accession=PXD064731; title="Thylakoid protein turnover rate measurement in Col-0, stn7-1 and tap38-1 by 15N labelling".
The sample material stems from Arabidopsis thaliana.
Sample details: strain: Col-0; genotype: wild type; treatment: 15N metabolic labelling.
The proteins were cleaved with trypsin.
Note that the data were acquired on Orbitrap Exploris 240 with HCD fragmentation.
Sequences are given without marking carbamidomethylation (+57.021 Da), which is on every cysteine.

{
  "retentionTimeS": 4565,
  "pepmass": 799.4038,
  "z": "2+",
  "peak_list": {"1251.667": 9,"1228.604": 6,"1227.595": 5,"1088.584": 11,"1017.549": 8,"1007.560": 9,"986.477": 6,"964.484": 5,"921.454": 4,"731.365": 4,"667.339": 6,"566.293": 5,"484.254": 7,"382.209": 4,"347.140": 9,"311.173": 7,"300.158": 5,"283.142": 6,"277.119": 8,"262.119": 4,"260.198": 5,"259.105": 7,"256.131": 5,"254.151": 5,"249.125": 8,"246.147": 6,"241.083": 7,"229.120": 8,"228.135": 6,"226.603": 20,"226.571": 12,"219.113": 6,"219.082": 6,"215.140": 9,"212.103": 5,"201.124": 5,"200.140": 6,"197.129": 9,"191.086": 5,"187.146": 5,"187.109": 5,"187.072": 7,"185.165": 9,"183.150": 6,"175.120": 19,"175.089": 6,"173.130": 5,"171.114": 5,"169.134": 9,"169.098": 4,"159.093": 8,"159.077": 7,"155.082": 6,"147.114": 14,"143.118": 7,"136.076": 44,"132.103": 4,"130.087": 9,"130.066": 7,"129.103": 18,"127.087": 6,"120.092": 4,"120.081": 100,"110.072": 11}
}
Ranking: {"M[Oxidation]AQYAAELW[Oxidation]ELLK": "70%", "other": "30%"}
Observed mass: 1596.793 Da
Annotated peaks:
  129.103 y1-H2O
  130.087 y1-NH3
  136.076 immonium Y
  147.114 y1
  155.082 b2-CH4SO
  159.093 immonium W
  191.086 a2
  219.082 b2
  260.198 y2
  283.142 b3-CH4SO
  347.140 b3
  1251.667 y10